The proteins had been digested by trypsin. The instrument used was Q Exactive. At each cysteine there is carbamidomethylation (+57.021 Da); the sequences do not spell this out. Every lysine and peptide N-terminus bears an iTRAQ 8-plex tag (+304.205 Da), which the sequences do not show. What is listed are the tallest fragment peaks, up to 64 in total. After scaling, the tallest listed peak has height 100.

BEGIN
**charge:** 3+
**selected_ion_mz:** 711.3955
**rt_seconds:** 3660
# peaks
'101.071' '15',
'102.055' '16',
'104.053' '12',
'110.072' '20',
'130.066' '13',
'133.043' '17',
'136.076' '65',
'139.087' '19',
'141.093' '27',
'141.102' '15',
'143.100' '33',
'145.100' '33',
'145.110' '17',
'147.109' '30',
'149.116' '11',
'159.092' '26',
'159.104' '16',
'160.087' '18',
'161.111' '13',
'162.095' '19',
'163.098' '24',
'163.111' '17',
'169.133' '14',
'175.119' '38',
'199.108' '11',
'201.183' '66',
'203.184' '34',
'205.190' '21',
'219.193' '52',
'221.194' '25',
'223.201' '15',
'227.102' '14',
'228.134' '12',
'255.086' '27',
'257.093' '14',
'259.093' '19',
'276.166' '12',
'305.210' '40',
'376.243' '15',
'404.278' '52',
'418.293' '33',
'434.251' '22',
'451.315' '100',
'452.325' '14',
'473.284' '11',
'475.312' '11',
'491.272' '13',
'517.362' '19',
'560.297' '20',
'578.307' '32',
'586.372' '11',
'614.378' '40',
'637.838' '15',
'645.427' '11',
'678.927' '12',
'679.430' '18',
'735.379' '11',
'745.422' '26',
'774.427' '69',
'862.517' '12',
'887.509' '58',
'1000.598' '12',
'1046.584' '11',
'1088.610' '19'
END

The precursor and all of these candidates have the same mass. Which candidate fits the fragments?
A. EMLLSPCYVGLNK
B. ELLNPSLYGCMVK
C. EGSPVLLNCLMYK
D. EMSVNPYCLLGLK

Candidate C: EGSPVLLNCLMYK.

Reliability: 0.99
Marked peaks:
- y1, 451.315
- y2, 614.378
- y3, 745.422
- b1, 434.251
- b2, 491.272
- b3, 578.307
- b5, 774.427
- b6, 887.509
- b7, 1000.598
- b3-H2O, 560.297
- imm. E, 102.055
- imm. M, 104.053
- imm. C(cam), 133.043
- imm. Y, 136.076
- intact tag, 305.210